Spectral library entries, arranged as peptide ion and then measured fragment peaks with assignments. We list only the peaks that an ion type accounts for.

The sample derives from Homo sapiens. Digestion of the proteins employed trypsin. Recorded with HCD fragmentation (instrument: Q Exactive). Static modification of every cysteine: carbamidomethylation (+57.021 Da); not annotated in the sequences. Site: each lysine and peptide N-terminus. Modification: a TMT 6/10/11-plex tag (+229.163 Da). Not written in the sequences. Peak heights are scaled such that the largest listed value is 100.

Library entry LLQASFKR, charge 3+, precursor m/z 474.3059
• 120.081, 19 = Imm-F
• 158.092, 6 = y1-NH3
• 175.119, 37 = y1
• 230.170, 100 = tag ion
• 315.259, 9 = a1
• 343.254, 31 = b1
• 456.338, 26 = b2
• 483.292, 2 = y6 2+
• 515.349, 8 = y2-NH3
• 539.833, 15 = y7 2+
• 556.399, 2 = a3
• 584.397, 22 = b3
• 655.432, 11 = b4
• 662.417, 9 = y3-NH3
• 724.457, 2 = b5-H2O
• 742.466, 4 = b5
• 749.448, 8 = y4-NH3
• 766.475, 2 = y4
• 820.488, 6 = y5-NH3
• 837.513, 3 = y5
• 948.548, 2 = y6-NH3
• 965.570, 3 = y6
• 1078.652, 2 = y7
ID confidence: confident

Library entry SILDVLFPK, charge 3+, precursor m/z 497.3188
• 120.081, 35 = Imm-F
• 230.170, 24 = tag ion
• 237.168, 21 = y2 2+
• 317.203, 8 = b1
• 376.276, 31 = y1
• 402.292, 2 = a2
• 430.286, 11 = b2
• 473.329, 67 = y2
• 543.371, 2 = b3
• 620.395, 7 = y3
• 658.398, 100 = b4
• 729.473, 3 = a5
• 757.466, 40 = b5
• 870.549, 14 = b6
ID confidence: confident

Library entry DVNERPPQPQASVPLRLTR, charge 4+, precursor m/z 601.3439
• 175.119, 52 = y1
• 230.170, 100 = tag ion
• 276.167, 5 = y2
• 297.156, 5 = internal PQA
• 323.173, 5 = internal PPQ
• 345.197, 22 = b1
• 369.734, 14 = y6-NH3 2+
• 378.248, 7 = y6 2+
• 413.713, 4 = b5-NH3 2+
• 422.230, 30 = b5 2+
• 444.264, 8 = b2
• 506.816, 5 = y9 2+
• 520.639, 16 = y14 3+
• 558.308, 20 = b3
• 583.312, 71 = b8 2+
• 596.839, 5 = precursor-H2O 4+
• 597.089, 7 = precursor-NH3 4+
• 597.340, 5 = precursor-NH3 4+ iso1
• 619.372, 56 = y11 2+
• 641.409, 6 = y5-NH3
• 674.892, 4 = y12-NH3 2+
• 686.723, 21 = y18 3+
• 695.868, 19 = b10 2+
• 731.386, 7 = b11 2+
• 731.927, 19 = y13 2+
• 738.463, 53 = y6-NH3
• 755.490, 5 = y6
• 765.896, 14 = b12-H2O 2+
• 771.944, 5 = y14-NH3 2+
• 774.906, 26 = b12 2+
• 780.459, 39 = y14 2+
• 826.425, 8 = b5-NH3
• 1237.739, 5 = y11
ID confidence: confident